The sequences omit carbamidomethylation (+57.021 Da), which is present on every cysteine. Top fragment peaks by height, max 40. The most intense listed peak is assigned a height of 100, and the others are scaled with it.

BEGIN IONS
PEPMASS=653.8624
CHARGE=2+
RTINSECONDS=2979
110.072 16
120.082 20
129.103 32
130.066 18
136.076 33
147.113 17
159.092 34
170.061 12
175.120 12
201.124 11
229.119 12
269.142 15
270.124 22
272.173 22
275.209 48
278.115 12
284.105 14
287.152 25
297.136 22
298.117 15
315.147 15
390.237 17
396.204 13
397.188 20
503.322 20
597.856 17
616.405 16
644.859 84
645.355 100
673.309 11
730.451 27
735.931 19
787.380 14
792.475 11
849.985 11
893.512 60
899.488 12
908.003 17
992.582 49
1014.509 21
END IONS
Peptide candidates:
- QWVYNILDKK - 99%
PTMs: none
Error: +1.6 ppm
Share of listed intensity explained: 77%
From protein: m7GpppX diphosphatase (DCPS, Q96C86)
Residues: 174-183
Stretches of unproven order: Q1-W2
Explained peaks: y1 147.113 | y2 275.209 | y3 390.237 | y4 503.322 | y5 616.405 | y6 730.451 | y7 893.512 | y8 992.582 | b2 315.147 | y1-H2O 129.103 | b2-H2O 297.136 | b2-NH3 298.117 | b3-H2O 396.204 | b3-NH3 397.188 | b5-H2O 673.309 | b6-NH3 787.380 | b7-H2O 899.488 | b8-H2O 1014.509 | a2 287.152 | precursor-H2O++ 644.859 | precursor-NH3++ 645.355 | internal LD-CO 201.124 | internal LD 229.119 | internal YN 278.115 | imm. Y 136.076 | imm. W 159.092

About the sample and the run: This sample is of Homo sapiens origin. Fragmentation: HCD.